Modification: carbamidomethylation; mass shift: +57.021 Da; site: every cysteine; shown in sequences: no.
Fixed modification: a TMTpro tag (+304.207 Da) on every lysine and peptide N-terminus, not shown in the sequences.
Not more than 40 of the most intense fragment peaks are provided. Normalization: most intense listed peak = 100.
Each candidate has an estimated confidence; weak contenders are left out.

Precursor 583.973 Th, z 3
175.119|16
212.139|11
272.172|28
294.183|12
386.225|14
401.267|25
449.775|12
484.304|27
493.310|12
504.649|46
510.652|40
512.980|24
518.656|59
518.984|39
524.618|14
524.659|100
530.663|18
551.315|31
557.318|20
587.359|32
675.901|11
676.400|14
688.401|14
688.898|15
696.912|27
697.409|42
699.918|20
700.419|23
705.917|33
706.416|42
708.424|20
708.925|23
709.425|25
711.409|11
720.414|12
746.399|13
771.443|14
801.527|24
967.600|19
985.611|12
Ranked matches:
  GRS[Phospho]PS[Phospho]PKPR [99%]
PTMs: phosphorylation on S3 and phosphorylation on S5
Molecular formula: C57[13C]14H124N18[15N]4O24P2
Monoisotopic mass: 1748.8985 Da
Intensity explained: 22%
Backbone bonds with an ion: 3 of 8
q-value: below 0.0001
Protein match: Serine/arginine repetitive matrix protein 2 (SRRM2, Q9UQ35)
Order not shown by the fragments: G1-S5, P6-K7
Peak labels: 175.12 [y1]; 272.17 [y2]; 801.53 [y4]; 401.27 [y4^2+]; 967.60 [y6-H3PO4]; 484.30 [y6-H3PO4^2+]; 587.36 [b3-H3PO4]; 294.18 [b3-H3PO4^2+]; 551.32 [p-H3PO4^3+]

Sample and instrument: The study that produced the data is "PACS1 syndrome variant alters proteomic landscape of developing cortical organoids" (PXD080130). The sample is from Homo sapiens. Digestion was done with trypsin. Data were collected with HCD fragmentation on Orbitrap Fusion Lumos.